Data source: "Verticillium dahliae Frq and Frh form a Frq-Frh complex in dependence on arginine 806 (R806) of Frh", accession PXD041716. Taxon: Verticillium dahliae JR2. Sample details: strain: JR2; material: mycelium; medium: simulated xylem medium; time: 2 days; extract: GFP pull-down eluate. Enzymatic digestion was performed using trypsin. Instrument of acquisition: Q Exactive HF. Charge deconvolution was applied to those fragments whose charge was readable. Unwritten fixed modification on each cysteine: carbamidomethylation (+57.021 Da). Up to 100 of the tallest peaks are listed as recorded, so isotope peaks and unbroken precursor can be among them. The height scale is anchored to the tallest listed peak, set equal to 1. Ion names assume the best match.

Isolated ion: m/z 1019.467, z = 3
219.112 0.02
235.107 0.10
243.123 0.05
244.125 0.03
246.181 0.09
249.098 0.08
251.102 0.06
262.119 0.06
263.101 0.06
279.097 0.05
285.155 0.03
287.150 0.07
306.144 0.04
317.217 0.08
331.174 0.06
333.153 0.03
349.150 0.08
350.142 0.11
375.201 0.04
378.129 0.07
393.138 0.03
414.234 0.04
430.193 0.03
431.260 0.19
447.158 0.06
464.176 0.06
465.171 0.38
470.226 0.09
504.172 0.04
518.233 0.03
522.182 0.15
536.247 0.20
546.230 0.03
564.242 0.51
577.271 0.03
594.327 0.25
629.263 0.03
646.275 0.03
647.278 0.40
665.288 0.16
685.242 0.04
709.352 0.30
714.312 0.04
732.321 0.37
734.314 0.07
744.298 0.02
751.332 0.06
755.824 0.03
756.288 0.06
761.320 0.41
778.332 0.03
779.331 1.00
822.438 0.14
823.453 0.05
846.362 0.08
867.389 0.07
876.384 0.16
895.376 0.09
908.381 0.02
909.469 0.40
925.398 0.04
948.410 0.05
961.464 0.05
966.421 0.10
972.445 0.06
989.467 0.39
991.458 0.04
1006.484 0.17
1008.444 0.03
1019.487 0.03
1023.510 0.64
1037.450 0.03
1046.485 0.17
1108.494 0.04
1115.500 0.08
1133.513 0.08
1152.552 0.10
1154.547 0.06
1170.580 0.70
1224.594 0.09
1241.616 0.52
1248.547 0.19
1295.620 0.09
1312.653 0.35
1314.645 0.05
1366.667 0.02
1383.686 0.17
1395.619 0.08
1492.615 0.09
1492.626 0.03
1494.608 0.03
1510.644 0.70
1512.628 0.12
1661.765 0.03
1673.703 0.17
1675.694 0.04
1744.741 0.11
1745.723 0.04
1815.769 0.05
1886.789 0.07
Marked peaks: {"219.112": "int AF", "235.107": "int YA", "246.181": "y2", "249.098": "b2", "251.102": "int DY-CO", "262.119": "int FN", "263.101": "int DF", "279.097": "int DY", "285.155": "int NAV", "306.144": "int YAA", "317.217": "y3", "333.153": "int AFN", "349.150": "int FNS", "350.142": "b3", "378.129": "int DFD", "393.138": "int DYN", "414.234": "y4-NH3", "430.193": "int DVTN", "431.260": "y4", "447.158": "b4-H2O", "464.176": "int DYNA", "465.171": "b4", "470.226": "int PLGSD", "536.247": "a5", "546.230": "b5-H2O", "564.242": "b5", "594.327": "y5", "647.278": "b6-H2O", "665.288": "b6", "709.352": "y6", "751.332": "a7", "755.824": "b14^2", "761.320": "b7-H2O", "779.331": "b7", "822.438": "y7", "876.384": "b8", "909.469": "y8", "972.445": "b9-NH3", "989.467": "b9", "1006.484": "y9-NH3", "1008.444": "b19-H2O^2", "1023.510": "y9", "1046.485": "b10", "1115.500": "b11-H2O", "1133.513": "b11", "1170.580": "y10", "1224.594": "y11-NH3", "1241.616": "y11", "1248.547": "b12", "1295.620": "y12-NH3", "1312.653": "y12", "1366.667": "y13-NH3", "1383.686": "y13", "1395.619": "b13", "1492.626": "b14-H2O", "1510.644": "b14", "1661.765": "y15", "1673.703": "b15", "1744.741": "b16", "1815.769": "b17"}
Hits: {"[Gln->pyro-Glu]-QHTDVTNPLGSDFDYAAAFNSLDYNAVK": 0.99}
PTMs: cyclisation to pyroglutamate on the N-terminus
Chemical formula: C136H194N34O47
Share of listed intensity explained: 81%
Bonds covered: 25 of 27
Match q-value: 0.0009
From protein: Catalase-peroxidase (katG, A0A2J8CR15)